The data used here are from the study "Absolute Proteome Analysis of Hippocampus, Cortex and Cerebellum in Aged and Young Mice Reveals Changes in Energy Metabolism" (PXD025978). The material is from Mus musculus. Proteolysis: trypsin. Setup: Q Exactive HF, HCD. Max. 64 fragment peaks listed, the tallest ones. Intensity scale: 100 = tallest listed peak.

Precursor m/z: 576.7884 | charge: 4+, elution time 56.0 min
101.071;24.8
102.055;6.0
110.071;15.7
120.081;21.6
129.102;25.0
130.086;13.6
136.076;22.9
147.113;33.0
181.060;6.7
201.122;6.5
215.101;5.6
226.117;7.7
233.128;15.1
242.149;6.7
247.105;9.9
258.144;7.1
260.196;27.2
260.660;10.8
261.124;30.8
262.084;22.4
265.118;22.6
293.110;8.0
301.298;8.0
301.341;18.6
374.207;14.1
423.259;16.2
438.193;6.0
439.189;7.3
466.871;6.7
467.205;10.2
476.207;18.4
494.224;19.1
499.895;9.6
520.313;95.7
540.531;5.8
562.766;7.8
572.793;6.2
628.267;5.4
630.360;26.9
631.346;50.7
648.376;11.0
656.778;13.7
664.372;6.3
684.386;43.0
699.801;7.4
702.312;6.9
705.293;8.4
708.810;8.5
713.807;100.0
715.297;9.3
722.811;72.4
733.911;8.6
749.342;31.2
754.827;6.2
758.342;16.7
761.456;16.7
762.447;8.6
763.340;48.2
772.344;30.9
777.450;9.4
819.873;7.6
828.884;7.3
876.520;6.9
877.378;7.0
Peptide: EYFQHARTHCGNVLQPYLK
P(correct): 99%
Alternatives: none
Bonds covered: 9 of 18
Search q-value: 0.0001
Protein match: Phytanoyl-CoA hydroxylase-interacting protein (Phyhip, Q8K0S0)
Location: 147-165
Taxon: Mus musculus
Neutral mass: 2303.124 Da
Peak assignments:
101.071;24.8 [immonium Q]
102.055;6.0 [a1]
110.071;15.7 [immonium H]
120.081;21.6 [immonium F]
129.102;25.0 [y1-H2O]
130.086;13.6 [y1-NH3]
136.076;22.9 [immonium Y]
147.113;33.0 [y1]
181.060;6.7 [unassigned]
201.122;6.5 [unassigned]
215.101;5.6 [unassigned]
226.117;7.7 [int(QP)]
233.128;15.1 [int(PY-CO)]
242.149;6.7 [int(LQ)]
247.105;9.9 [unassigned]
258.144;7.1 [unassigned]
260.196;27.2 [y2]
260.660;10.8 [y4^2+]
261.124;30.8 [int(PY)]
262.084;22.4 [unassigned]
265.118;22.6 [a2]
293.110;8.0 [b2]
301.298;8.0 [unassigned]
301.341;18.6 [unassigned]
374.207;14.1 [int(PYL)]
423.259;16.2 [y3]
438.193;6.0 [unassigned]
439.189;7.3 [unassigned]
466.871;6.7 [unassigned]
467.205;10.2 [unassigned]
476.207;18.4 [unassigned]
494.224;19.1 [unassigned]
499.895;9.6 [unassigned]
520.313;95.7 [y4]
540.531;5.8 [unassigned]
562.766;7.8 [unassigned]
572.793;6.2 [unassigned]
628.267;5.4 [b10-H2O^2+]
630.360;26.9 [unassigned]
631.346;50.7 [y5-NH3]
648.376;11.0 [y5]
656.778;13.7 [b11-H2O^2+]
664.372;6.3 [unassigned]
684.386;43.0 [unassigned]
699.801;7.4 [unassigned]
702.312;6.9 [unassigned]
705.293;8.4 [b5]
708.810;8.5 [unassigned]
713.807;100.0 [b12-H2O^2+]
715.297;9.3 [unassigned]
722.811;72.4 [b12^2+]
733.911;8.6 [unassigned]
749.342;31.2 [unassigned]
754.827;6.2 [unassigned]
758.342;16.7 [unassigned]
761.456;16.7 [y6]
762.447;8.6 [unassigned]
763.340;48.2 [b13-H2O^2+]
772.344;30.9 [b13^2+]
777.450;9.4 [unassigned]
819.873;7.6 [b14-H2O^2+]
828.884;7.3 [b14^2+]
876.520;6.9 [unassigned]
877.378;7.0 [unassigned]